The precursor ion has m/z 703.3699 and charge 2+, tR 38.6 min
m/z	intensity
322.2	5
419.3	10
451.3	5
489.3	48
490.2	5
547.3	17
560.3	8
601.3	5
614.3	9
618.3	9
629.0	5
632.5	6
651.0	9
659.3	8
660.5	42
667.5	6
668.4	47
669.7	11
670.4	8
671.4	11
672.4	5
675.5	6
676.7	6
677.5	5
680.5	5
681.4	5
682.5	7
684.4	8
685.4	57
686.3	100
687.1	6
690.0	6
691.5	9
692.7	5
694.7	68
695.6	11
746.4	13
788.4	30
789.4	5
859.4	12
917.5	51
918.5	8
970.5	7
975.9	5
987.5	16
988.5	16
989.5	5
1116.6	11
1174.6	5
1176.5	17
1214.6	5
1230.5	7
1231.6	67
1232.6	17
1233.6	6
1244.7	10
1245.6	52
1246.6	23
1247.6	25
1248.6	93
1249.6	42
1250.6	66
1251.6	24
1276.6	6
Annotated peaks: y(4) 489.3 | y(5) +E 618.3 | y(6) +Q 746.4 | y(7) +L 859.4 | y(8) +Q 987.5 | b(1) +[+304.2071]-N 419.3 | b(2) +Q 547.3 | b(3) +L 660.5 | b(4) +Q 788.4 | b(5) +E 917.5 | b(6) +A 988.5 | b(7) +Q 1116.6 | b(8) +D 1231.6 | y(5)-NH3 601.3 | b(8)-NH3 1214.6 | a(3) 632.5 | precursor-H2O²⁺ 694.7 | y(4) iso1 490.2 | b(4) iso1 789.4 | b(5) iso1 918.5 | b(6) iso1 989.5 | b(8) iso1 1232.6
Peptide call: [+304.2071]-NQLQEAQDR - 99%
Mods: a TMTpro tag on the N-terminus; Error: -2.1 ppm; Matched intensity: 38%; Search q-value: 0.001; Taxon: Homo sapiens

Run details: This one is from Homo sapiens. Recorded for this sample: strain: HEK293; material: streptavidin pulldown of cell lysate; extract: biotinylated proteins (BASU proximity labelling, streptavidin enrichment); mixed conditions: ZIKV sfRNA-BoxB or control RNA motif, Zika virus or mock infection. Digestion was done with trypsin. MS/MS on Q Exactive HF, fragmentation by CID. Fragments were measured at unit resolution, so match them within 0.5 m/z.